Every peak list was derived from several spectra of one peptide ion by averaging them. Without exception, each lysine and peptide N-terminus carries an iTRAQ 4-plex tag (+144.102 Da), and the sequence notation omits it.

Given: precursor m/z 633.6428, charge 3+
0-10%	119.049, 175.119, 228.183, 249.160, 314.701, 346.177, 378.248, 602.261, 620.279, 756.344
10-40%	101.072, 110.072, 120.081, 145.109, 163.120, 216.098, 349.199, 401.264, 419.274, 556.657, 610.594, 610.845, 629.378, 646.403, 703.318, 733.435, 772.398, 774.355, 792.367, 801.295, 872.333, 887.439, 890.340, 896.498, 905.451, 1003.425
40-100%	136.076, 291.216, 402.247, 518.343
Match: GFSS(ph)DTALYSQVQK
How sure: toss-up, 55%
Not ruled out: GFS(ph)SDTALYSQVQK (toss-up, 45%)
Protein's organism: Mus musculus
Matched peaks under the best match: 101.072: Q immonium, 120.081: F immonium, 136.076: Y immonium, 145.109: intact tag, 216.098: int SQ, 291.216: y1, 349.199: b2, 401.264: y2-H2O, 402.247: y2-NH3, 419.274: y2, 518.343: y3, 620.279: b5-H3PO4, 629.378: y4-NH3, 646.403: y4, 733.435: y5, 792.367: b7-H3PO4, 801.295: b6-H2O, 872.333: b7-H2O, 890.340: b7, 896.498: y6, 905.451: b8-H3PO4, 1003.425: b8

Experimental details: The sample was sourced from Mus musculus. The experiment used HCD for fragmentation.